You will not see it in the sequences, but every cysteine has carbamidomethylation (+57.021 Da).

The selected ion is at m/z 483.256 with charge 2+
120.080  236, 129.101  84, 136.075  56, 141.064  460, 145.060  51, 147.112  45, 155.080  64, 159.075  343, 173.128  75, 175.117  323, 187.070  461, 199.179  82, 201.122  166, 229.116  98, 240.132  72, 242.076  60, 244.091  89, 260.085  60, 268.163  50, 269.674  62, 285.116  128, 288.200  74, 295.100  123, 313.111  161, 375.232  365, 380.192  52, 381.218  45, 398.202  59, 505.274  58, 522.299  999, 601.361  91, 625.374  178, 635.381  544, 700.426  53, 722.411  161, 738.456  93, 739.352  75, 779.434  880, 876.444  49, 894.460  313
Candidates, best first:
#1 ADGSLFSIR (firm, 99%)
Modifications: none
Theoretical neutral mass: 964.4978 Da
Share of listed intensity explained: 74%
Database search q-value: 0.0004
Precursor neutral mass: 964.497 Da
Peak assignments: 175.12 y1, 288.20 y2, 375.23 y3, 522.30 y4, 635.38 y5, 722.41 y6, 779.43 y7, 894.46 y8, 187.07 b2, 244.09 b3, 505.27 y4-17, 381.22 y7-18^2, 876.44 y8-18, 313.11 b4-18, 159.08 a2, 145.06 internal GS, 173.13 internal SL-28, 201.12 internal SL, 242.08 internal DGS-18, 260.09 internal DGS, 120.08 F immonium

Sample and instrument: The protease here was trypsin. MS instrument: Orbitrap Exploris 480 | fragmentation: HCD.